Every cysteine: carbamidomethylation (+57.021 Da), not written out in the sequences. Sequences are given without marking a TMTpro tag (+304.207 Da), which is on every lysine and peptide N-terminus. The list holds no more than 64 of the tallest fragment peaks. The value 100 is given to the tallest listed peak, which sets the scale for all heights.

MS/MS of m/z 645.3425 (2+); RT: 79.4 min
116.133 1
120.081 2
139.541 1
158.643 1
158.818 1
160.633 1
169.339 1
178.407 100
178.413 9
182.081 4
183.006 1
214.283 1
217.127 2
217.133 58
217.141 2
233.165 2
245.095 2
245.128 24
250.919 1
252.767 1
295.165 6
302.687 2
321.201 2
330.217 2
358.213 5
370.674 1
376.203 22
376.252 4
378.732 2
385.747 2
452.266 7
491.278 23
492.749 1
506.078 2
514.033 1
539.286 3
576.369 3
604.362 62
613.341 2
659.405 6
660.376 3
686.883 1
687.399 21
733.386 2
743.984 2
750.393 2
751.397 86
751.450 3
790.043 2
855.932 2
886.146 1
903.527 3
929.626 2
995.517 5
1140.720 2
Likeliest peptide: ADLM(+15.99)PFLY 0.99
Modified residues: oxidation on M4 | Elemental formula: C55[13C]7H93N9[15N]2O16S | Mass error: +0.5 ppm | Intensity explained: 45% | Bond coverage: 6 of 7 | Protein: Sulfide:quinone oxidoreductase, mitochondrial (SQOR, Q9Y6N5) | Species: Homo sapiens | Observed mass: 1288.670 Da | Order not shown by the fragments: P5-F6
Peak annotations: 120.081 Imm-F, 182.081 y1, 295.165 y2, 358.213 internal PFL, 376.252 b1, 491.278 b2, 539.286 y4, 576.369 a3, 604.362 b3, 613.341 precursor-CH4SO++, 687.399 b4-CH4SO, 733.386 b4-H2O, 751.397 b4, 995.517 b6

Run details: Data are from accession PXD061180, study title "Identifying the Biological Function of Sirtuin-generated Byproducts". The sample originates from Homo sapiens. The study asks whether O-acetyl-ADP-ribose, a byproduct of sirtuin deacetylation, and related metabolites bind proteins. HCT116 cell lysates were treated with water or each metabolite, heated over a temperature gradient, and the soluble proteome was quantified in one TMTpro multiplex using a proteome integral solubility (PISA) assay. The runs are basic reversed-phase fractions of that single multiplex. Sample conditions: strain: HCT116; material: cell lysate; extract: soluble fraction after 48-58 °C heat gradient; multiplexed treatments: water control, O-acetyl-ADP-ribose, ADP-ribose, nicotinamide, NAD, AMP (1 mM each). Digestion enzyme: trypsin. Run on Orbitrap Fusion Lumos, fragmented with HCD.